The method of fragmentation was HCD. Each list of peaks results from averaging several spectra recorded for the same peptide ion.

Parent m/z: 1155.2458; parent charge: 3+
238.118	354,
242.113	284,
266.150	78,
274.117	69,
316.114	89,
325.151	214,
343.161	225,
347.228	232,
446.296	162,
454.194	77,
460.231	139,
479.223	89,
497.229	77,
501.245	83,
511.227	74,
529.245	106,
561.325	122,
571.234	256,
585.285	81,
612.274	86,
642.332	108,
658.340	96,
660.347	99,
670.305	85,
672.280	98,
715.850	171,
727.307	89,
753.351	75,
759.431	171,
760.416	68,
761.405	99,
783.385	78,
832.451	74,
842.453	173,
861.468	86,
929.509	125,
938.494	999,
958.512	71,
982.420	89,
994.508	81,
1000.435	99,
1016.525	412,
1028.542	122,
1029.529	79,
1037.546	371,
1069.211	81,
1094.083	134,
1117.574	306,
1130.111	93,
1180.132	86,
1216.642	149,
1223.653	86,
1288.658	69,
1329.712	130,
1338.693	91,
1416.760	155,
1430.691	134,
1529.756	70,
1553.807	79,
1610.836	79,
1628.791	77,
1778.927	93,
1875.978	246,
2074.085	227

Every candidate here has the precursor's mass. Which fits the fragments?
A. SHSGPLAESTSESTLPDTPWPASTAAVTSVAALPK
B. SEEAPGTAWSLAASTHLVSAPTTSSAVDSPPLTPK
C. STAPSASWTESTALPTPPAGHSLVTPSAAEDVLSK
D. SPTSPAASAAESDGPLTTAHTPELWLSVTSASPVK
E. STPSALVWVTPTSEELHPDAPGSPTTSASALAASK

Chosen: C (STAPSASWTESTALPTPPAGHSLVTPSAAEDVLSK). b and y ions matched: 1 for A, 3 for B, 21 for C, 2 for D and 3 for E.

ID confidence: confident
Matched peaks:
242.113,b(3)-H2O
266.150,internal PPA
274.117,internal SW
316.114,internal AED
343.161,internal PSAS
347.228,y(3)
446.296,y(4)
460.231,internal PPAGH
497.229,b(6)-H2O
529.245,internal PSASW
561.325,y(5)
571.234,internal PSAAED
761.405,y(7)
832.451,y(8)
938.494,y(19)²⁺
1000.435,b(10)-H2O
1016.525,y(10)
1028.542,y(21)-H2O²⁺
1037.546,y(21)²⁺
1094.083,y(22)²⁺
1117.574,y(11)
1180.132,y(24)²⁺
1216.642,y(12)
1223.653,y(25)²⁺
1329.712,y(13)
1338.693,y(27)²⁺
1416.760,y(14)
1553.807,y(15)
1610.836,y(16)
1778.927,y(18)
1875.978,y(19)
2074.085,y(21)